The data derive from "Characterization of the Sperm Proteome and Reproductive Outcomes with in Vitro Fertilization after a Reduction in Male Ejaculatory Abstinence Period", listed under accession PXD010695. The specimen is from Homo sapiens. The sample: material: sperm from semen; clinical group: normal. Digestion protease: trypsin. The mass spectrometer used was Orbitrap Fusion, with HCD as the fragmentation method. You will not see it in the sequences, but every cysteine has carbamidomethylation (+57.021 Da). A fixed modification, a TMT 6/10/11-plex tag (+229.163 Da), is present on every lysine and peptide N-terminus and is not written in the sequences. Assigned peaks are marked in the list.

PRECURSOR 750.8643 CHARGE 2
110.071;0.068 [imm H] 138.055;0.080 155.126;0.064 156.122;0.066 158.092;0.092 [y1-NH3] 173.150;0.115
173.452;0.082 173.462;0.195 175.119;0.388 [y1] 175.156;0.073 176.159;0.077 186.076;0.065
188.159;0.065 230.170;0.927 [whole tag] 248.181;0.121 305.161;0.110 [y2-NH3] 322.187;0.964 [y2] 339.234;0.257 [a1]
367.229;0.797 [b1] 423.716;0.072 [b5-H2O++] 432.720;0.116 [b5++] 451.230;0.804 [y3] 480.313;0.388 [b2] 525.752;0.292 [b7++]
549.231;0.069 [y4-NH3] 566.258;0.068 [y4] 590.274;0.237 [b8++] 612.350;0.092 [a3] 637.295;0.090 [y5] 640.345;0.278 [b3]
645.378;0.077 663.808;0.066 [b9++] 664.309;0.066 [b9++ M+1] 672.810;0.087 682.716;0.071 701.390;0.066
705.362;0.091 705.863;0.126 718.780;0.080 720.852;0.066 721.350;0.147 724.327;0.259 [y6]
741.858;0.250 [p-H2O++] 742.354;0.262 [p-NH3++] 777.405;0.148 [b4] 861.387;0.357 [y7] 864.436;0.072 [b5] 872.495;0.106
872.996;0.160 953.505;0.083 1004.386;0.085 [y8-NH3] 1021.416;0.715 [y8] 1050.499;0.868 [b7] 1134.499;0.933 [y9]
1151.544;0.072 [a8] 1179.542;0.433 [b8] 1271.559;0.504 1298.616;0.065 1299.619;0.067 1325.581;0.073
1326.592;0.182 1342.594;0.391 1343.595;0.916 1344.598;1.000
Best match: HLCHSADEFR
Conf.: very strong, 99%
Chemical formula: C61[13C]4H98N19[15N]O19S; Theoretical neutral mass: 1499.7142 Da; Matched intensity: 67%; Protein match: EF-hand calcium-binding domain-containing protein 5 (EFCAB5, A4FU69); Protein positions: 368-377; Organism: Homo sapiens; Observed mass: 1499.714 Da; Residues whose order the peaks leave open: none